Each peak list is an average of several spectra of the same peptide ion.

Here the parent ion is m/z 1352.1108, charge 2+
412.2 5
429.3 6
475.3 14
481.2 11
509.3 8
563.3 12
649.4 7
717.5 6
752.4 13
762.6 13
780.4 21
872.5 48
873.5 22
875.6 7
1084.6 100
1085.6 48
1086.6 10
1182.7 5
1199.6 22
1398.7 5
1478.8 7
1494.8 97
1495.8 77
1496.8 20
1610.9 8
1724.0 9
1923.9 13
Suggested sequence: VM[+15.9949]DFTGILSNDPAQNPDFYSWNR [high, 90%]
Molecular formula: C120H171N31O39S | Calculated mass: 2702.2071 Da | Matched intensity: 83% | Backbone bonds with an ion: 7 of 22 | Residues the ladder does not order: V1-F4, T5-I7, L8-S9, N10-D11, P12-N15, P16-D17, F18-S20, W21-R23
Identified fragments:
412.2 5 ?
429.3 6 ?
475.3 14 y3
481.2 11 a4
509.3 8 b4
563.3 12 ?
649.4 7 b6-H2O
717.5 6 ?
752.4 13 a7
762.6 13 b7-H2O
780.4 21 b7
872.5 48 y6
873.5 22 y6 M+1
875.6 7 b8-H2O
1084.6 100 y8
1085.6 48 y8 M+1
1086.6 10 ?
1182.7 5 ?
1199.6 22 ?
1398.7 5 ?
1478.8 7 ?
1494.8 97 y12
1495.8 77 y12 M+1
1496.8 20 ?
1610.9 8 ?
1724.0 9 y14
1923.9 13 y16

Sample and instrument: In terms of species, the sample is from Zea mays. Fragmented by HCD. Fragments were measured at unit resolution, so match them within 0.5 m/z.